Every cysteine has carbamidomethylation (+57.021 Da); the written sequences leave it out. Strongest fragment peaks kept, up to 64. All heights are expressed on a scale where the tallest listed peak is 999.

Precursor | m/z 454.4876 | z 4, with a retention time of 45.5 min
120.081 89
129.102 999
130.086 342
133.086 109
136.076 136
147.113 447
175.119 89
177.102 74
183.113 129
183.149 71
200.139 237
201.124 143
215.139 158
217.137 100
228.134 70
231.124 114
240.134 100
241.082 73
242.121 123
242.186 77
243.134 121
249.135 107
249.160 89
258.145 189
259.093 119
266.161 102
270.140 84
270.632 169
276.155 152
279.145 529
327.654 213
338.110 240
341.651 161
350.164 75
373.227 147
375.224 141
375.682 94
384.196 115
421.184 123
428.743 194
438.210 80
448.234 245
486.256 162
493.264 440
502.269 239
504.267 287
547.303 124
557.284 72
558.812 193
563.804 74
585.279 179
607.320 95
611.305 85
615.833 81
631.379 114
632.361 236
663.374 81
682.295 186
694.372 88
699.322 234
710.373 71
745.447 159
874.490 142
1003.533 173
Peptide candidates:
1. KHDGFNIEELKEVEK	99%
Modifications: none | Chemical formula: C80H127N21O27 | Monoisotopic mass: 1813.9210 Da | Precursor error: +0.1 ppm | Matched intensity: 66% | Bonds covered: 12 of 14 | Source protein: Teichoic acid export ATP-binding and carbohydrate-binding protein (SMUL_2558, A0AA86E0J0) | Residues: 245-259 | Measured neutral mass: 1813.921 Da
Labelled peaks: 147.113: y1 | 276.155: y2 | 375.224: y3 | 504.267: y4 | 632.361: y5 | 745.447: y6 | 373.227: y6(2+) | 874.490: y7 | 1003.533: y8 | 502.269: y8(2+) | 558.812: y9(2+) | 615.833: y10(2+) | 266.161: b2 | 438.210: b4 | 585.279: b5 | 699.322: b6 | 350.164: b6(2+) | 129.102: y1-H2O | 130.086: y1-NH3 | 258.145: y2-H2O | 486.256: y4-H2O | 428.743: y7-H2O(2+) | 493.264: y8-H2O(2+) | 607.320: y10-NH3(2+) | 249.135: b2-NH3 | 421.184: b4-NH3 | 682.295: b6-NH3 | 341.651: b6-NH3(2+) | 557.284: a5 | 200.139: internal NI-CO | 215.139: internal IE-CO | 228.134: internal NI | 241.082: internal EE-H2O | 242.186: internal LK | 243.134: internal IE | 259.093: internal EE | 120.081: imm F

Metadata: The study covers Sulfurospirillum multivorans and Sulfurospirillum cavolei NBRC 109482. The sample: material: cells; extract: crude extract, short SDS gel cleanup. Digestion protease: trypsin. Fragment spectra were generated by HCD and measured on Orbitrap Fusion.